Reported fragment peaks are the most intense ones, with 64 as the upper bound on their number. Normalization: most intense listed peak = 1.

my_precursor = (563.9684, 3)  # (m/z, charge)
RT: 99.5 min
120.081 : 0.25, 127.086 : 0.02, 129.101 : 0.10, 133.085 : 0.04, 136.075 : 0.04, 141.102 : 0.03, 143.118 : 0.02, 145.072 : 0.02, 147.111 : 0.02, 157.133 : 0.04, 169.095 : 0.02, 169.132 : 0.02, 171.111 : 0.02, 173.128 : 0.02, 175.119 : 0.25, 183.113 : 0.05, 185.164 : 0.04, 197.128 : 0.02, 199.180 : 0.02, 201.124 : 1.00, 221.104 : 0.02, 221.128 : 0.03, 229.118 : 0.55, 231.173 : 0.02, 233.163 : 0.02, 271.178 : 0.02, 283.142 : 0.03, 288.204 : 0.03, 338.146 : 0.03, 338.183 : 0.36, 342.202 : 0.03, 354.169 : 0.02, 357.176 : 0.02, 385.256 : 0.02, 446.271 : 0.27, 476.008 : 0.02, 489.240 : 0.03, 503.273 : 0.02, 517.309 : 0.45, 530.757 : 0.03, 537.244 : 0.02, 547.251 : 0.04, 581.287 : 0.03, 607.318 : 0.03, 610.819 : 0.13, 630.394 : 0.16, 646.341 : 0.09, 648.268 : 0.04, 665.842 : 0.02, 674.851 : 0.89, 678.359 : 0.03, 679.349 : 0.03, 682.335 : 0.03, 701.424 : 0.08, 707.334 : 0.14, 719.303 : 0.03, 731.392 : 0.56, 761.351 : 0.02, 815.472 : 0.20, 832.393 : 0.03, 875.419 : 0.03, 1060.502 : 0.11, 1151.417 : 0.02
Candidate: unidentified
Neutral mass: 1688.883 Da

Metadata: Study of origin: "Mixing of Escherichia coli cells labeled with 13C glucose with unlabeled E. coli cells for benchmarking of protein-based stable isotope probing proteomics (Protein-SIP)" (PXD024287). This sample is of Escherichia coli origin. Conditions of this sample: strain: K-12; material: cell pellet; medium: M9 minimal medium with glucose. The peptides result from digestion with trypsin. For these measurements the instrument was Q Exactive Plus and fragmentation was done by HCD.